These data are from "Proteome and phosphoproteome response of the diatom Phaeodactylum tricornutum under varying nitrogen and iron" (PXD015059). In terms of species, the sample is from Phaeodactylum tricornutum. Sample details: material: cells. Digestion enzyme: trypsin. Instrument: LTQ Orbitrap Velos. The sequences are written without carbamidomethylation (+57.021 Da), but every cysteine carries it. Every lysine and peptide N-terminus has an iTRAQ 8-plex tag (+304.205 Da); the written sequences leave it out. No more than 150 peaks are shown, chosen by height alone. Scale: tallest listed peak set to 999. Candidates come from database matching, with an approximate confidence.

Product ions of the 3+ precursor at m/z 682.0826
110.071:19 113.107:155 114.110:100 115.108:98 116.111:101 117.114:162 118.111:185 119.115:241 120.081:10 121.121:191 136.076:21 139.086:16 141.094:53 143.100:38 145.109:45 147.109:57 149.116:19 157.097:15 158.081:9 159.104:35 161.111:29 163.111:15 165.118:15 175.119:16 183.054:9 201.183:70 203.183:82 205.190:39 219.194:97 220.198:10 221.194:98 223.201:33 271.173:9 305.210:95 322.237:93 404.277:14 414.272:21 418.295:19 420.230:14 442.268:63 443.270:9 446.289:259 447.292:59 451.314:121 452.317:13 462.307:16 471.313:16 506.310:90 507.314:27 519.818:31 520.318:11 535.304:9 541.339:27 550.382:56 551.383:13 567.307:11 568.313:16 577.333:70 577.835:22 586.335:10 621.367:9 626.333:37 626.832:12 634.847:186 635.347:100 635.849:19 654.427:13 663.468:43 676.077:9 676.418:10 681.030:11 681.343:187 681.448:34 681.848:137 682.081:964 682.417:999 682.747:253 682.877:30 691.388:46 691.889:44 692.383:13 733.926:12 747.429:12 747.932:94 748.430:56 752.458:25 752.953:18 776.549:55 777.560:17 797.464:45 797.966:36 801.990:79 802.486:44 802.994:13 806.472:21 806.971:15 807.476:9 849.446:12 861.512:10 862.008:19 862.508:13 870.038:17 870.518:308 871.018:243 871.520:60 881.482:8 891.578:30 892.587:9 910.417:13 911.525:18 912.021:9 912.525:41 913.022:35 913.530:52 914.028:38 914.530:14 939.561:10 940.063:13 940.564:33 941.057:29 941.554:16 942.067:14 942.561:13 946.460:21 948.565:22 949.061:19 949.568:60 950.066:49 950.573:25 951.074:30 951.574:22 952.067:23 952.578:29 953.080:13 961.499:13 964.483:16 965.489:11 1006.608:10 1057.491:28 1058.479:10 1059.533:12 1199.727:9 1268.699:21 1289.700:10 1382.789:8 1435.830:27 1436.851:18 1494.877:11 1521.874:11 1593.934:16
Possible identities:
- HVLIRDDDILVK (very strong, 99%)
Explained intensity: 62%
Cleavages seen: 10 of 11
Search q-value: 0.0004
Protein match: 20 kDa chaperonin, chloroplastic (PTTT1_LOCUS7215, A0A8J9SZJ8)
Position in protein: 129-140
Protein's organism: Phaeodactylum tricornutum
Fragment annotation: 451.314 y1, 550.382 y2, 663.468 y3, 776.549 y4, 891.578 y5, 446.289 y5++, 1006.608 y6, 752.458 y10++, 801.990 y11++, 442.268 b1, 541.339 b2, 271.173 b2++, 654.427 b3, 462.307 b5++, 519.818 b6++, 577.333 b7++, 1268.699 b8, 634.847 b8++, 691.388 b9++, 1494.877 b10, 747.932 b10++, 1593.934 b11, 797.464 b11++, 626.333 b8-NH3++, 414.272 a1, 676.077 prec-H2O+++, 682.081 prec+++, 110.071 imm H, 305.210 tag ion, 113.107 reporter, 114.110 reporter, 115.108 reporter, 116.111 reporter, 117.114 reporter, 118.111 reporter, 119.115 reporter, 121.121 reporter, 443.270 b1 isotope, 452.317 y1 isotope, 520.318 b6++ isotope, 551.383 y2 isotope, 577.835 b7++ isotope, 626.832 b8-NH3++ isotope, 635.347 b8++ isotope, 635.849 b8++ 2nd isotope, 682.417 prec+++ isotope, 682.747 prec+++ 2nd isotope, 691.889 b9++ isotope, 748.430 b10++ isotope, 752.953 y10++ isotope, 797.966 b11++ isotope, 802.486 y11++ isotope, 802.994 y11++ 2nd isotope, 892.587 y5 isotope